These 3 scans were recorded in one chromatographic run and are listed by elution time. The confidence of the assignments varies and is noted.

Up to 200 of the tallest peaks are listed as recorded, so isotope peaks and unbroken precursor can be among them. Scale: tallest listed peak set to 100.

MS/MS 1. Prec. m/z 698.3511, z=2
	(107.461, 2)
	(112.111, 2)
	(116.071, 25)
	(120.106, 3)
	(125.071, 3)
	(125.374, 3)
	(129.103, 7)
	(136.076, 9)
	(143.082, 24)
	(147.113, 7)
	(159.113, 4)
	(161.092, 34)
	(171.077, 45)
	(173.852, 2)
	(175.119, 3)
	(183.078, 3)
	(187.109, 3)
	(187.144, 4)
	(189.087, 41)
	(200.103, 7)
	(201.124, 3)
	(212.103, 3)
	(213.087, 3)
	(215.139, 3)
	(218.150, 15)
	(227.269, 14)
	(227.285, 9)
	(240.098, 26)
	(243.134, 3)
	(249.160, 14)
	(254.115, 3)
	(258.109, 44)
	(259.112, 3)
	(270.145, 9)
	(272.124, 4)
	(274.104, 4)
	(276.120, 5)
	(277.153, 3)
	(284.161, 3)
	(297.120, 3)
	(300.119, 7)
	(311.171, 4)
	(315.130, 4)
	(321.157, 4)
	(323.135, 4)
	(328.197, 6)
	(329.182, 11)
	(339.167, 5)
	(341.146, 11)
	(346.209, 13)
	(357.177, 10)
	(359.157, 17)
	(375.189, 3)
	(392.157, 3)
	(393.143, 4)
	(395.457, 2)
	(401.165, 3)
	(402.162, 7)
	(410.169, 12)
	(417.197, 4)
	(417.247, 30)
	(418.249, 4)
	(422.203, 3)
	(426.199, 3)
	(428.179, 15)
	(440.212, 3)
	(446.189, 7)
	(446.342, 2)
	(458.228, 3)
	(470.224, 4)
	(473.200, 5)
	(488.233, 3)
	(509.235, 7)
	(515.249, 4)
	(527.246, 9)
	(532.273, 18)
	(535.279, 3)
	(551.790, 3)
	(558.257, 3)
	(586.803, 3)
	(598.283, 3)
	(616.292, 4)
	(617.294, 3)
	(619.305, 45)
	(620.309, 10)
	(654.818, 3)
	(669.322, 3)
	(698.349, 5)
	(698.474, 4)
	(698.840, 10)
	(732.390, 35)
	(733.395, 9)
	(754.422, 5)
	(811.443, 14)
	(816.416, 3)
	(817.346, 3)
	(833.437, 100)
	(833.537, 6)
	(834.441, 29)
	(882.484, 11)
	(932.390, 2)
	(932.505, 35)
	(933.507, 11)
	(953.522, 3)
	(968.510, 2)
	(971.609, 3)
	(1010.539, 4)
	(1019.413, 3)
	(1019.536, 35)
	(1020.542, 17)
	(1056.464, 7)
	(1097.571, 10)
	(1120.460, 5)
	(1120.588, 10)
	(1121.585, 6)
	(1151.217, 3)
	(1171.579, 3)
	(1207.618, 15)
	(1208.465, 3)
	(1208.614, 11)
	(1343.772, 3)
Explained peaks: y1 +K at 147.113 | y2 +A at 218.150 | y3 +Q at 346.209 | y4 +A at 417.247 | y5 +D at 532.273 | y6 +S at 619.305 | y7 +L at 732.390 | y8 +T at 833.437 | y9 +V at 932.505 | y10 +S at 1019.536 | y11 +T at 1120.588 | y12 +S at 1207.618 | b2 +ST at 189.087 | b3 +S at 276.120 | y1-H2O at 129.103 | y2-NH3 at 201.124 | y3-H2O at 328.197 | y3-NH3 at 329.182 | y5-NH3 at 515.249 | y8-NH3 at 816.416 | y11-H2O²⁺ at 551.790 | b2-H2O at 171.077 | b3-H2O at 258.109 | b4-H2O at 359.157 | b5-H2O at 446.189 | a2 at 161.092 | p²⁺ at 698.349 | int SV-CO at 159.113 | int SV at 187.109 | int TL-CO at 187.144 | int AQ at 200.103 | int TL at 215.139 | int SDA at 274.104 | int DAQ at 315.130 | int STSV at 375.189 | int SDAQ at 402.162 | int TLSD at 417.197 | b3-H2O 13C at 259.112 | y4 13C at 418.249 | y6 13C at 620.309 | y7 13C at 733.395 | y8 13C at 834.441 | y9 13C at 933.507 | y10 13C at 1020.542 | y11 13C at 1121.585 | y12 13C at 1208.614
Likeliest peptide: STSTSVTLSDAQAK (prob. 99%)
Mods: none
Theoretical neutral mass: 1394.6889 Da
Error: -0.9 ppm
Order taken from the database: S1-T2

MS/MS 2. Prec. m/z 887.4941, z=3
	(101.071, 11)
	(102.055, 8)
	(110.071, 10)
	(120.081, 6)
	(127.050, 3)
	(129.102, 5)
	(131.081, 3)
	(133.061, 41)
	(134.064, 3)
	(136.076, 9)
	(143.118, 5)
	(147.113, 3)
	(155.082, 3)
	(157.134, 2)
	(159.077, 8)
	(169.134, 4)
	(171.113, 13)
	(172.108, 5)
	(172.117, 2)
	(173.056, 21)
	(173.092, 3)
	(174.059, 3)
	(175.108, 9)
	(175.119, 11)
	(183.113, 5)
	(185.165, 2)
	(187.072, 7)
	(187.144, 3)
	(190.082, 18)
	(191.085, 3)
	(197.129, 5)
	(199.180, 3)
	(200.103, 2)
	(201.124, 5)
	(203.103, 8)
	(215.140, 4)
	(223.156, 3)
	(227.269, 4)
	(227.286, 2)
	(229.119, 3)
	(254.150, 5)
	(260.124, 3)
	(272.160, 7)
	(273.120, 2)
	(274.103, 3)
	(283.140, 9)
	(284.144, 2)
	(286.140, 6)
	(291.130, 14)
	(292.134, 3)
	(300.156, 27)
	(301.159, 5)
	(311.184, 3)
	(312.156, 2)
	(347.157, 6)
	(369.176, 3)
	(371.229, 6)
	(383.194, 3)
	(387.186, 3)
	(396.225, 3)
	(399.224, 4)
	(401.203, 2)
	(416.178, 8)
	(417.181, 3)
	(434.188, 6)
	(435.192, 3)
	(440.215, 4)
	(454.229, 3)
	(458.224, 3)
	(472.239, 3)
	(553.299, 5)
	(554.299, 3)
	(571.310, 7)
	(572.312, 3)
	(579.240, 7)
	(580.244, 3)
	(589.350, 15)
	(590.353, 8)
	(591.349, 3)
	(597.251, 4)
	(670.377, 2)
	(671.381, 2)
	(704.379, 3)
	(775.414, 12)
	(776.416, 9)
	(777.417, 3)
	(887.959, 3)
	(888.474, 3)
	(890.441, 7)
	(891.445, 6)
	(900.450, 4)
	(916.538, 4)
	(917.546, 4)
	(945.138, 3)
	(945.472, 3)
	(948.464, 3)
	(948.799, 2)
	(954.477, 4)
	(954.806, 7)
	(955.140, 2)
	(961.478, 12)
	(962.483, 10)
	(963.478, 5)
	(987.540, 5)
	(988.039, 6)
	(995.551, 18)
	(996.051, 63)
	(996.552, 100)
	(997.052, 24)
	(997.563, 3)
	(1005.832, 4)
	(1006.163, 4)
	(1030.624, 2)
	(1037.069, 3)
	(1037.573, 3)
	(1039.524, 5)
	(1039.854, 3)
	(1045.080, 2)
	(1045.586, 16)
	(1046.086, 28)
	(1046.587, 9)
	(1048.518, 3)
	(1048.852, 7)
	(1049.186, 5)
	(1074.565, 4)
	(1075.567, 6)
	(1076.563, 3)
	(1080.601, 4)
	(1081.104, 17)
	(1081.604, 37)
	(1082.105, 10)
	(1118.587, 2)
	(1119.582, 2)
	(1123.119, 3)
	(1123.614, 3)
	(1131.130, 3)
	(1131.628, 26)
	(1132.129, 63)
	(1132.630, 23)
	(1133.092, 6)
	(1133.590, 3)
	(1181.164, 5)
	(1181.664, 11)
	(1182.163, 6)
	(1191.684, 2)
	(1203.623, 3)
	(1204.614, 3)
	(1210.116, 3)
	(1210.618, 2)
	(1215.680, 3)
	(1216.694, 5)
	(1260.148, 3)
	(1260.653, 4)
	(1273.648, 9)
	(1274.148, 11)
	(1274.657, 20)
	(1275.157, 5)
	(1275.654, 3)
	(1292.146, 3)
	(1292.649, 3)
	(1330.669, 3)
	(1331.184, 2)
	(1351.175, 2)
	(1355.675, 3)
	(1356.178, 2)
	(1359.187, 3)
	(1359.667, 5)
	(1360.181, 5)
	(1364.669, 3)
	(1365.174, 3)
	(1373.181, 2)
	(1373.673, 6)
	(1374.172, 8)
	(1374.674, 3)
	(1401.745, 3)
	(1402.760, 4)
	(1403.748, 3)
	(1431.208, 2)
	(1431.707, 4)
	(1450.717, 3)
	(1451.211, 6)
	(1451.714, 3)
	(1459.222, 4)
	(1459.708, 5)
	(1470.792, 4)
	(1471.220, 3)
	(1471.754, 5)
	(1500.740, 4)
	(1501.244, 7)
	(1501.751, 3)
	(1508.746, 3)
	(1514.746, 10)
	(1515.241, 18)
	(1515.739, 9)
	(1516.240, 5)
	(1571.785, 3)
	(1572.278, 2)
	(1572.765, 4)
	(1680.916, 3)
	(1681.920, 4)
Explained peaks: y1 +R at 175.119 | y5 at 589.350 | y6 +D at 704.379 | y7 +A at 775.414 | y8 +D at 890.441 | y9 +A at 961.478 | y10 +L at 1074.565 | y12 +AQ[+0.9840] at 1274.657 | y16 at 1680.916 | y19²⁺ +PGR at 996.051 | y20²⁺ +V at 1045.586 | y21²⁺ +A at 1081.104 | y22²⁺ +T at 1131.628 | y23²⁺ +V at 1181.164 | b2 +LG at 171.113 | b3 +E at 300.156 | b4 +V at 399.224 | b6 +TA at 571.310 | b7 +V at 670.377 | y9-H2O²⁺ at 472.239 | y19-NH3²⁺ at 987.540 | y20-NH3²⁺ at 1037.069 | y22-NH3²⁺ at 1123.119 | b6-H2O at 553.299 | a2 at 143.118 | a3 at 272.160 | a4 at 371.229 | int VPG at 254.150 | int GEV at 286.140 | int PGR at 311.184 | int GEVT at 387.186 | int EVTA at 401.203 | immonium E at 102.055 | b2 13C at 172.117 | b3 13C at 301.159 | b6-H2O 13C at 554.299 | b6 13C at 572.312 | y5 13C at 590.353 | y7 13C at 776.416 | y7 13C2 at 777.417 | y8 13C at 891.445 | y9 13C at 962.483 | y9 13C2 at 963.478 | y19-NH3²⁺ 13C at 988.039 | y19²⁺ 13C at 996.552 | y19²⁺ 13C2 at 997.052 | y19²⁺ 13C3 at 997.563 | y20-NH3²⁺ 13C at 1037.573 | y20²⁺ 13C at 1046.086 | y20²⁺ 13C2 at 1046.587 | y21²⁺ 13C at 1081.604 | y21²⁺ 13C2 at 1082.105 | y22-NH3²⁺ 13C at 1123.614 | y22²⁺ 13C at 1132.129 | y22²⁺ 13C2 at 1132.630 | y23²⁺ 13C at 1181.664 | y23²⁺ 13C2 at 1182.163 | y12 13C at 1275.654 | y16 13C at 1681.920
Likeliest peptide: LGEVTAVPGRPIPVAQ[+0.9840]LADADALMVR (prob. 70%) / LGEVTAVPGRPIPVAQLADADALMVR via the M+1 peak (prob. 10%)
A deamidated peptide is hard to tell from a heavier isotope of the unmodified one.

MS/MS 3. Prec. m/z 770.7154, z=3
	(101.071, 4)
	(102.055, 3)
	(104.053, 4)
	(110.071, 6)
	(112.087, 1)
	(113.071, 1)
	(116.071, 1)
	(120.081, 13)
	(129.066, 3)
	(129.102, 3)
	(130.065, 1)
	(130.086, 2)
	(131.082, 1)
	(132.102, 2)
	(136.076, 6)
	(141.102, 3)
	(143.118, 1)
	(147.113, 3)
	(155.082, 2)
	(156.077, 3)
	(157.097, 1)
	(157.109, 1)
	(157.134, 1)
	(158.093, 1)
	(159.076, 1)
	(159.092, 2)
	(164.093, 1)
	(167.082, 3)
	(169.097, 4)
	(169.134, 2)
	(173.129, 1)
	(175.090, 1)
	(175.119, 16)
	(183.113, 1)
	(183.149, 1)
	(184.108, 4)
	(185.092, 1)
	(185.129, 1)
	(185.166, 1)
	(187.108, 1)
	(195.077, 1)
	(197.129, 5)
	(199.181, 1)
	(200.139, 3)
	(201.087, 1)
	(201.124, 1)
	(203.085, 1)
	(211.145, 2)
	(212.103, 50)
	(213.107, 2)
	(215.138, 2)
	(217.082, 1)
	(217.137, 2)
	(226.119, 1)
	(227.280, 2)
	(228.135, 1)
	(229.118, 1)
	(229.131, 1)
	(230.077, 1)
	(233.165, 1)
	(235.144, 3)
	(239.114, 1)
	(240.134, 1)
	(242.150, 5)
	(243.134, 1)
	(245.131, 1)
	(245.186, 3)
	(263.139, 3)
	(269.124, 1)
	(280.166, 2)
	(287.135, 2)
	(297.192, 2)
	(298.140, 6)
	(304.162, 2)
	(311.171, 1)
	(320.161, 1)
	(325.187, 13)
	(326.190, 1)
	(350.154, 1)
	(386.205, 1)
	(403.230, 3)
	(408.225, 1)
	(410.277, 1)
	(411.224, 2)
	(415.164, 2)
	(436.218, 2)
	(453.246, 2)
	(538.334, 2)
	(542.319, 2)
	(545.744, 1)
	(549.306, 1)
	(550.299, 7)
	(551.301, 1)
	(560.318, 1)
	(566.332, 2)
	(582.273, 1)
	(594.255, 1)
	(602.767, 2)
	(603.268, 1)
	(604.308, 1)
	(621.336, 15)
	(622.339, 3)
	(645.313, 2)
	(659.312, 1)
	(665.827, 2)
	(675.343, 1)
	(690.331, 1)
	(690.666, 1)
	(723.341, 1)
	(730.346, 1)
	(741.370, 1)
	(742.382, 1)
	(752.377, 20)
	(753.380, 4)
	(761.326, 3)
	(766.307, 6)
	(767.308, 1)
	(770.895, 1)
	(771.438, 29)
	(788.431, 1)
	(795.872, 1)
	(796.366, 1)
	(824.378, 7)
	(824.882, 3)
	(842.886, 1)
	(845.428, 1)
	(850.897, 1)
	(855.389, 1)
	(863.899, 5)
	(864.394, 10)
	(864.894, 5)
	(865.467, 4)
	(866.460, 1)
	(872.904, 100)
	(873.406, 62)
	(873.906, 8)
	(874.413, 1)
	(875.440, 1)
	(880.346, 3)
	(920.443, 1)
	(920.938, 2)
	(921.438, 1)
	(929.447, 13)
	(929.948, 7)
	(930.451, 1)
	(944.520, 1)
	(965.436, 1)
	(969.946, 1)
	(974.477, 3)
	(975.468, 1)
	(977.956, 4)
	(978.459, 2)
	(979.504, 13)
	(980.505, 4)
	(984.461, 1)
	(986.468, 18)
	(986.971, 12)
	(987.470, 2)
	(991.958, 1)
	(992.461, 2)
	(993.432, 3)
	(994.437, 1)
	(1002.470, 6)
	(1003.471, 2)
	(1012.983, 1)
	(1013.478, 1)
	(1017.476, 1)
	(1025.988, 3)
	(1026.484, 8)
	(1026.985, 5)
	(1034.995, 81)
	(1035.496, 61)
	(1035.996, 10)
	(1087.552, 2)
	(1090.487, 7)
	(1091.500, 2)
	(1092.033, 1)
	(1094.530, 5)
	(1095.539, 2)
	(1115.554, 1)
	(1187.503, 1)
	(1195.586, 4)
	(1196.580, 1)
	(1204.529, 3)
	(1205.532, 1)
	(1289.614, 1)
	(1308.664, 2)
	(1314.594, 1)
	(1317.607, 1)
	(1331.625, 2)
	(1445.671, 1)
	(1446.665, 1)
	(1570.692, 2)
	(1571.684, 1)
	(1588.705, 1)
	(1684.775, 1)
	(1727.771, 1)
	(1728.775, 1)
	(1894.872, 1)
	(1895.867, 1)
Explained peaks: y1 +R at 175.119 | y2 +E at 304.162 | y3 +V at 403.230 | y4 +F at 550.299 | y5 +A at 621.336 | y5²⁺ at 311.171 | y6 +M at 752.377 | y7 +L at 865.467 | y8 +N at 979.504 | y9 +D at 1094.530 | y10 +T at 1195.586 | y11 +L at 1308.664 | y12²⁺ +E[+21.9819] at 730.346 | y13²⁺ +M at 795.872 | y14²⁺ +G at 824.378 | y15²⁺ +P at 872.904 | y16²⁺ +I at 929.447 | y17²⁺ +N at 986.468 | y18²⁺ +P at 1034.995 | y18³⁺ at 690.331 | b2 +GA at 129.066 | b3 +L at 242.150 | b5 +PN at 453.246 | b6 +I at 566.332 | b10 at 1002.470 | b11 +L at 1115.554 | b13 +TD at 1331.625 | b14 +N at 1445.671 | y1-H2O at 157.109 | y1-NH3 at 158.093 | y2-NH3 at 287.135 | y3-NH3 at 386.205 | y5-NH3 at 604.308 | y15-NH3 at 1727.771 | y15-H2O²⁺ at 863.899 | y15-NH3²⁺ at 864.394 | y16-H2O²⁺ at 920.443 | y16-NH3²⁺ at 920.938 | y17-NH3²⁺ at 977.956 | y18-H2O²⁺ at 1025.988 | y18-NH3²⁺ at 1026.484 | b5-NH3 at 436.218 | b6-NH3 at 549.306 | b10-H2O at 984.461 | b13-NH3 at 1314.594 | a2 at 101.071 | a6 at 538.334 | a10 at 974.477 | a11 at 1087.552 | int PG at 155.082 | int AL-CO at 157.134 | int MA-CO at 175.090 | int LP-CO at 183.149 | int PN-CO at 184.108 | int AL at 185.129 | int LT-H2O at 197.129 | int NI-CO at 200.139 | int VE-CO at 201.124 | int MA at 203.085 | int LP at 211.145 | int PN at 212.103 | int LT at 215.138 | int TD at 217.082 | int LM-CO at 217.137 | int NI at 228.135 | int VE at 229.118 | int DN at 230.077 | int LM at 245.131 | int LPN at 325.187 | int MAF at 350.154 | immonium E at 102.055 | immonium M at 104.053 | immonium R-NH3 at 112.087 | immonium F at 120.081 | int PN 13C at 213.107 | int LPN 13C at 326.190 | y4 13C at 551.301 | y5 13C at 622.339 | y18³⁺ 13C at 690.666 | y6 13C at 753.380 | y14²⁺ 13C at 824.882 | y15-NH3²⁺ 13C at 864.894 | y15²⁺ 13C at 873.406 | y15²⁺ 13C2 at 873.906 | y15²⁺ 13C3 at 874.413 | y16-NH3²⁺ 13C at 921.438 | y16²⁺ 13C at 929.948 | y16²⁺ 13C2 at 930.451 | y17-NH3²⁺ 13C at 978.459 | y8 13C at 980.505 | y17²⁺ 13C at 986.971 | y17²⁺ 13C2 at 987.470 | b10 13C at 1003.471 | y18-NH3²⁺ 13C at 1026.985 | y18²⁺ 13C at 1035.496 | y18²⁺ 13C2 at 1035.996 | y9 13C at 1095.539 | y10 13C at 1196.580 | b14 13C at 1446.665 | y15-NH3 13C at 1728.775
Likeliest peptide: GALPNIPGMELTDNLMAFVER + a sodium ion in place of a proton (+21.982 Da) (site open) (prob. 90%)

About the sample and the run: Peptides were generated by digestion with trypsin. Frag. method: HCD.